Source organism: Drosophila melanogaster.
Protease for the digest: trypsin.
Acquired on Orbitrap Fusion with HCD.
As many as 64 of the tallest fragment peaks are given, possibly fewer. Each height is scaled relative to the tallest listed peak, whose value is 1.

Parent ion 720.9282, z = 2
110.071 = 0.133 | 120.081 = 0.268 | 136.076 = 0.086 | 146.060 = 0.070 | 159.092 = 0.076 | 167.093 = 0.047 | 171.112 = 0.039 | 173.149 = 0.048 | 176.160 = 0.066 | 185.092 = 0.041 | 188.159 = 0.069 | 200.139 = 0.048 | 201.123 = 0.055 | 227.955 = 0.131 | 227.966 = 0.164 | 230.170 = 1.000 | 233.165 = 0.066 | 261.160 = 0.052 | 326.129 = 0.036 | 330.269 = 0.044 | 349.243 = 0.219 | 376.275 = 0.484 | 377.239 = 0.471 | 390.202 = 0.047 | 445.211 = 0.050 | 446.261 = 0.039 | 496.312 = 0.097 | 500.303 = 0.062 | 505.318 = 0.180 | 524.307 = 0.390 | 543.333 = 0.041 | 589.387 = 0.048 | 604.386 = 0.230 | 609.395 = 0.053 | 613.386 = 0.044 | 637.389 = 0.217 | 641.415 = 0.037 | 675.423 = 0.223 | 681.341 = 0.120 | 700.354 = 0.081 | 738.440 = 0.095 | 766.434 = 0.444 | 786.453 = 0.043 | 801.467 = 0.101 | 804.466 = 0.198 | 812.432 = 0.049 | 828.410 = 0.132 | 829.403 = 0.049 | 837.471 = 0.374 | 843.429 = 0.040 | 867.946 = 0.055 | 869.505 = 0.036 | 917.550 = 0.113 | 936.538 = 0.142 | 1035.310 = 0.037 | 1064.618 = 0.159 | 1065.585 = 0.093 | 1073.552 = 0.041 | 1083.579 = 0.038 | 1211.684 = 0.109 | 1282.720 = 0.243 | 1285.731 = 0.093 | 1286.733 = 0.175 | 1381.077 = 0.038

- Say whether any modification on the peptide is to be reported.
  Yes, it bears a TMT 6/10/11-plex tag on the N-terminus and a TMT 6/10/11-plex tag on K8.

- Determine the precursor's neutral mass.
  From (m/z − 1.00728) × 2 we get 1439.842 Da.

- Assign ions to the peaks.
  y(1) +K(+229.16) at 376.275, y(2) +E at 505.318, y(3) +V at 604.386, y(4) +A at 675.423, y(5) +E at 804.466, y(6) +L at 917.550, y(7) +F at 1064.618, b(1) +(+229.16)-F at 377.239, b(2) +F at 524.307, b(3) +L at 637.389, b(4) +E at 766.434, b(5) +A at 837.471, b(6) +V at 936.538, b(7) +E at 1065.585, y(5)-H2O at 786.453, a(1) at 349.243, a(2) at 496.312, a(3) at 609.395, a(4) at 738.440, internal AV at 171.112, internal FL-CO at 233.165, internal FL at 261.160, internal FLE at 390.202, imm. F at 120.081, intact tag at 230.170

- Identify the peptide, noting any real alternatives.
  (+229.16)-FFLEAVEK(+229.16)
Certainty: 99%

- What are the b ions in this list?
  b1, b2, b3, b4, b5, b6 and b7.